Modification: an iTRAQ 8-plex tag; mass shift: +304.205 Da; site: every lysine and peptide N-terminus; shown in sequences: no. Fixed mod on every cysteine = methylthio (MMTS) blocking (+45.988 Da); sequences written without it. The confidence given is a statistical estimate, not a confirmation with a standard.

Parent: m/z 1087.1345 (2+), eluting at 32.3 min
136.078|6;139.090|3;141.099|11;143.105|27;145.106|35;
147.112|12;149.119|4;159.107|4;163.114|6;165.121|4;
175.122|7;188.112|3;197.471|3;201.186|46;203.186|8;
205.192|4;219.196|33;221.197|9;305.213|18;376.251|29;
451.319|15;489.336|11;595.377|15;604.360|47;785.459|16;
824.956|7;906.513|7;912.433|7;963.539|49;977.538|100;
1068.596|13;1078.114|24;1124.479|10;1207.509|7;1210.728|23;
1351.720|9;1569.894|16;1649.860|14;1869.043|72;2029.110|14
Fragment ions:
- y(1), 451.319
- y(3), 595.377
- y(7), 963.539
- y(10), 1569.894
- y(10)++, 785.459
- b(1), 376.251
- b(2), 489.336
- b(3), 604.360
- b(6), 1210.728
- b(11)-NH3++, 824.956
- tag ion, 305.213
Likeliest peptide: AIDSSKPAAESGK (0.50); or ALDSSKPAAESGK (0.50)
I/L variants: identical fragment masses.

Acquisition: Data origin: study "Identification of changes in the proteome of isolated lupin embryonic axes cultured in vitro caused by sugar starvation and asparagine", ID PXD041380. Species listed for the study: Lupinus albus and Lupinus mutabilis. The study asks how sugar starvation and asparagine feeding change the proteome of lupin embryonic axes, with a focus on lipid breakdown, peroxisomes and autophagy. Embryonic axes of white lupin and Andean lupin were isolated from imbibed seeds and cultured for 96 h in the dark on Heller medium with or without 60 mM sucrose, each with or without 35 mM asparagine. Proteins were compared by multiplexed iTRAQ labelling in three independent experiments. Conditions of this sample: material: embryonic axes; time: 96 h in vitro culture; medium: Heller medium. The enzyme used for digestion was trypsin. The peptides were measured on Q Exactive.